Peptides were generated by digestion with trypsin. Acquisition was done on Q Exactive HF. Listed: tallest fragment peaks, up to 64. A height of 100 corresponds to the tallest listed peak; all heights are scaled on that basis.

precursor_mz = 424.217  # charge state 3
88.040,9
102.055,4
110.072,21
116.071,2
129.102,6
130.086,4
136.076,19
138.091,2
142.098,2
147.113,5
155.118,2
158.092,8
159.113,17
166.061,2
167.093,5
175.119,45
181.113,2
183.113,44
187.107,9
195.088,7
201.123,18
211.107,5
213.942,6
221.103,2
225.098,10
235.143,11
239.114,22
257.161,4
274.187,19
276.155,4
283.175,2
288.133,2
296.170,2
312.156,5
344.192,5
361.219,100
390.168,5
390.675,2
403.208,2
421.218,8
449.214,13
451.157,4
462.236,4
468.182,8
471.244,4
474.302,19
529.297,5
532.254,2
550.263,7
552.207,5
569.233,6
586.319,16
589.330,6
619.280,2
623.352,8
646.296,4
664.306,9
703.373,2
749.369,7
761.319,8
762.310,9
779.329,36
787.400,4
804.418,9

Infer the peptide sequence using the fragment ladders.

At charge 3+, a precursor m/z of 424.217 gives a neutral mass of 1269.629 Da.

From the C-terminus, the y series, with water plus one proton (19.018) as its origin:
y1 175.119: +156.101 = R
y2 274.187: +99.068 = V
y3 361.219: +87.032 = S
y4 474.302: +113.083 = L/I
y5 589.330: +115.028 = D
y6 703.373: +114.043 = N
y7 804.418: +101.045 = T
The whole peptide (MH+) lies 466.22 above the last y ion, matching residues not identified by this step

What the steps support is <gap 466.22>TNDLSVR; they leave the rest open. Each L may be isoleucine.

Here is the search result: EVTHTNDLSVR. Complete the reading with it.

466.22: EVTH, 466.218 by calculation
The peptide's calculated mass is 1269.631 Da.

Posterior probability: 0.99
Peak annotations:
175.119 → y1+
274.187 → y2+
361.219 → y3+
181.113 → y3++
474.302 → y4+
589.330 → y5+
703.373 → y6+
804.418 → y7+
471.244 → y8++
158.092 → y1-NH3+
257.161 → y2-NH3+
344.192 → y3-NH3+
787.400 → y7-NH3+
462.236 → y8-H2O++
211.107 → b2-H2O+
312.156 → b3-H2O+
449.214 → b4-H2O+
550.263 → b5-H2O+
664.306 → b6-H2O+
779.329 → b7-H2O+
390.168 → b7-H2O++
102.055 → a1+
201.123 → a2+
159.113 → SV-CO internal
187.107 → SV internal
221.103 → TH-H2O internal
239.114 → TH internal
468.182 → HTND internal
88.040 → D immonium
110.072 → H immonium